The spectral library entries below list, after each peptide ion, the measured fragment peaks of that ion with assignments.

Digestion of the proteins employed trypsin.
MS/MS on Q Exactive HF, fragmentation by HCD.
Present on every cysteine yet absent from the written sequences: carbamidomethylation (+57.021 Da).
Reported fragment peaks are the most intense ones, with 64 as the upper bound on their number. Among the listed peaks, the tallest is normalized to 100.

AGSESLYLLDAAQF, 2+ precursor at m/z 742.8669
101.071 = 53 = a2
102.055 = 10 = E immonium
115.087 = 12 = int(AA-CO)
120.081 = 100 = F immonium
127.086 = 15
129.066 = 9 = b2
129.102 = 45
136.075 = 42 = Y immonium
143.081 = 22 = int(AA)
143.118 = 10
159.076 = 14 = int(DA-CO)
166.086 = 74 = y1
173.127 = 9 = int(SL-CO)
183.076 = 11
183.148 = 10
187.071 = 47 = int(DA)
199.071 = 16 = int(SE-H2O)
200.102 = 53 = int(AQ)
201.123 = 10 = int(SL)
216.097 = 10 = b3
217.081 = 13 = int(SE)
226.154 = 9
227.174 = 10 = int(LL)
229.117 = 23 = int(LD)
231.112 = 21
242.185 = 34
243.131 = 12
249.159 = 13 = int(LY-CO)
254.148 = 10
258.107 = 37 = int(DAA)
270.180 = 20
271.140 = 14 = int(AAQ)
275.134 = 10
276.133 = 96 = y2-H2O
277.117 = 73 = y2-NH3
277.153 = 15 = int(LY)
294.144 = 35 = y2
300.154 = 25 = int(LDA)
311.172 = 10
327.129 = 18 = b4-H2O
342.202 = 21 = int(LLD)
345.140 = 9 = b4
348.154 = 16 = y3-NH3
364.188 = 11 = int(SLY)
365.182 = 9 = y3
371.191 = 26 = int(LDAA)
386.164 = 17 = int(DAAQ)
413.243 = 9
414.158 = 9 = b5-H2O
459.259 = 10
482.219 = 11
499.248 = 16
505.266 = 13 = int(YLLD)
509.234 = 12
527.246 = 13 = b6-H2O
545.253 = 15 = b6
585.368 = 9
672.295 = 9
690.302 = 17 = b7-H2O
708.315 = 15 = b7
803.389 = 18 = b8-H2O
821.401 = 18 = b8
955.485 = 9
1049.516 = 14 = b10
Confidence in the match: 99%

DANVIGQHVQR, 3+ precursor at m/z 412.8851
101.071 = 14 = Q immonium
110.071 = 29 = H immonium
112.087 = 5 = R-NH3 immonium
113.071 = 6
114.055 = 6
120.081 = 13
127.086 = 6
129.102 = 9
130.086 = 5
132.080 = 8
136.075 = 8
141.065 = 24
141.102 = 13
143.117 = 7 = int(IG-CO)
147.112 = 5
157.133 = 14
158.092 = 7 = y1-NH3
159.076 = 100 = a2
169.060 = 9 = b2-H2O
169.096 = 16
171.112 = 4 = int(IG)
175.118 = 30 = y1
177.101 = 17
185.164 = 14 = int(VI-CO)
186.087 = 13 = int(AN)
186.123 = 53 = int(NV-CO)
187.071 = 29 = b2
197.091 = 4
209.140 = 4 = int(HV-CO)
213.159 = 4 = int(VI)
214.118 = 19 = int(NV)
228.134 = 4 = int(VQ)
237.134 = 5 = int(HV)
240.133 = 5
248.137 = 4
249.098 = 5
270.155 = 28 = y4 2+
282.180 = 6
283.103 = 4 = b3-H2O
286.150 = 4 = y2-NH3
301.113 = 13 = b3
303.176 = 19 = y2
305.134 = 5
323.144 = 10 = int(GQH)
325.179 = 6
325.672 = 8 = y5-NH3 2+
345.176 = 9
353.216 = 4
354.183 = 6 = y6-NH3 2+
362.695 = 28 = y6 2+
395.200 = 8
402.245 = 24 = y3
410.723 = 4 = y7-NH3 2+
419.236 = 20 = y7 2+
422.213 = 4 = int(GQHV)
522.276 = 4 = y4-NH3
539.303 = 31 = y4
638.286 = 7
667.360 = 8 = y5
707.357 = 7 = y6-NH3
724.382 = 55 = y6
734.363 = 5
837.466 = 21 = y7
847.449 = 8
Confidence in the match: 99%

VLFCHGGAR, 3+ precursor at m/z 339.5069
101.071 = 4 = int(GA-CO)
102.055 = 14
110.071 = 54 = H immonium
112.087 = 9 = R-NH3 immonium
115.086 = 8
116.070 = 6
120.080 = 100 = F immonium
129.065 = 11 = int(GA)
129.102 = 67
130.049 = 4
130.086 = 7
133.042 = 16 = C(cam) immonium
136.075 = 20
141.102 = 5
143.117 = 6
147.112 = 9
158.092 = 17 = y1-NH3
165.101 = 31
167.093 = 5 = int(HG-CO)
173.128 = 14
175.118 = 77 = y1
183.112 = 4
185.164 = 35 = a2
191.117 = 7
195.088 = 7 = int(HG)
197.128 = 30
201.123 = 5
213.159 = 5 = b2
215.138 = 13
223.105 = 4
230.149 = 9
233.164 = 16 = int(LF-CO)
240.133 = 8
249.131 = 44 = y5 2+
253.073 = 4
261.158 = 7 = int(LF)
262.137 = 6
270.100 = 4 = int(CH-CO)
274.186 = 7
276.168 = 4
281.069 = 6
288.202 = 15
298.096 = 11 = int(CH)
303.175 = 7 = y3
311.627 = 5
320.141 = 5
320.634 = 8 = y6-NH3 2+
321.154 = 4
329.146 = 21 = y6 2+
343.171 = 5 = y4-NH3
353.216 = 5
360.197 = 57 = y4
363.184 = 6
373.218 = 14
399.232 = 5
402.681 = 12 = y7 2+
417.243 = 5
437.249 = 28
480.230 = 5 = y5-NH3
497.256 = 48 = y5
518.294 = 4
563.306 = 4
657.286 = 26 = y6
804.351 = 5 = y7
Confidence in the match: 99%

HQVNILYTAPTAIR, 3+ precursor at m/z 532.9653
101.071 = 22 = Q immonium
102.055 = 24
110.071 = 56 = H immonium
120.080 = 92
127.050 = 15
129.102 = 100
130.065 = 11
130.086 = 23
131.081 = 9
132.080 = 9
136.075 = 100 = Y immonium
141.101 = 9
143.117 = 28
144.076 = 26
147.112 = 34
156.076 = 9
157.133 = 29
158.091 = 11 = y1-NH3
159.076 = 10
159.091 = 28
167.092 = 18
171.112 = 16
171.148 = 66
172.070 = 11
173.128 = 9
175.118 = 54 = y1
183.112 = 10
183.149 = 9
185.128 = 16
187.143 = 27
193.096 = 12
199.143 = 18
199.180 = 9
200.138 = 15
201.122 = 23
215.113 = 10
215.138 = 19
228.133 = 12
234.123 = 10
235.121 = 10
244.165 = 10
251.101 = 24
256.164 = 12
261.154 = 10
266.124 = 11 = b2
273.118 = 10
359.239 = 9 = y3
391.196 = 8
475.237 = 11
479.234 = 16 = b4
498.337 = 10
499.342 = 11
504.264 = 9
557.338 = 31 = y5
574.309 = 9 = b5-H2O
592.318 = 27 = b5
628.376 = 9 = y6
705.398 = 11 = b6
729.420 = 13 = y7
737.369 = 17
755.471 = 17
785.438 = 10
865.426 = 59
892.490 = 10 = y8
Confidence in the match: 99%

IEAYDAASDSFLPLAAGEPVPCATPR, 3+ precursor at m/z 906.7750
101.071 = 6
102.055 = 7 = E immonium
110.071 = 6
115.086 = 6
120.081 = 50 = F immonium
129.102 = 14
136.075 = 31 = Y immonium
143.117 = 7
147.113 = 5
159.076 = 7 = int(AS)
159.091 = 8
169.133 = 21 = int(PV-CO)
175.119 = 10 = y1
183.149 = 30 = int(LP-CO)
187.071 = 12 = int(DA)
197.128 = 14 = int(PV)
199.180 = 8
211.143 = 32 = int(LP)
215.138 = 11 = a2
226.118 = 5
227.174 = 9
232.140 = 11
233.164 = 8 = int(FL-CO)
242.149 = 9
243.132 = 19 = b2
261.158 = 7 = int(FL)
263.138 = 6
272.171 = 9 = y2
282.180 = 29 = int(PLA)
314.170 = 11 = b3
350.134 = 6 = int(AYD)
351.172 = 28 = y6 2+
353.217 = 10 = int(PLAA)
402.172 = 5
430.171 = 5 = int(PCAT)
434.167 = 10
449.233 = 6 = y8 2+
511.289 = 5
539.283 = 11 = int(PLAAGE)
541.299 = 6
577.225 = 6
654.379 = 6
701.338 = 41 = y6
715.830 = 5
728.342 = 5
734.328 = 5 = b7
739.335 = 6
800.390 = 5
803.331 = 13
804.322 = 6
867.326 = 13
897.458 = 100 = y8
1007.425 = 6
1008.445 = 6
1023.627 = 19
1026.502 = 9 = y9
1083.521 = 35 = y10
1152.456 = 5
1154.561 = 21 = y11
1170.474 = 6
1225.599 = 9 = y12
1283.568 = 9 = b12
1429.640 = 5
1435.732 = 13 = y14
Confidence in the match: 99%

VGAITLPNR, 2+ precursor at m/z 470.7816
101.071 = 13 = int(GA-CO)
102.055 = 7
110.071 = 22
120.081 = 34
129.065 = 10 = int(GA)
129.102 = 47 = a2
130.086 = 19
131.081 = 13
136.075 = 19
141.065 = 10
143.117 = 18
147.112 = 17
148.075 = 14
155.117 = 6
157.097 = 77 = b2
157.133 = 27 = int(AI-CO)
158.090 = 9 = y1-NH3
159.076 = 22
169.133 = 8
173.128 = 17
175.118 = 42 = y1
183.112 = 27
185.128 = 8 = int(AI)
185.164 = 11
187.071 = 10
187.143 = 17 = int(IT-CO)
193.096 = 36
197.128 = 18 = int(IT-H2O)
200.138 = 7 = a3
201.123 = 14
212.102 = 7 = int(PN)
215.138 = 20 = int(IT)
217.081 = 10
228.133 = 63 = b3
242.149 = 7 = int(GAI)
254.148 = 7
258.143 = 11
266.124 = 9
270.106 = 7
274.102 = 7
275.169 = 7
288.117 = 12
288.201 = 18
312.153 = 8
313.222 = 10
324.129 = 8
343.201 = 8
357.140 = 8
369.186 = 30 = y3-NH3
375.150 = 7
386.213 = 46 = y3
412.228 = 15
490.283 = 7
499.297 = 25 = y4
598.293 = 13
600.344 = 100 = y5
602.358 = 7
603.366 = 8
711.374 = 21
713.428 = 23 = y6
718.387 = 7
784.467 = 12 = y7
810.443 = 12
841.484 = 41 = y8
Confidence in the match: 99%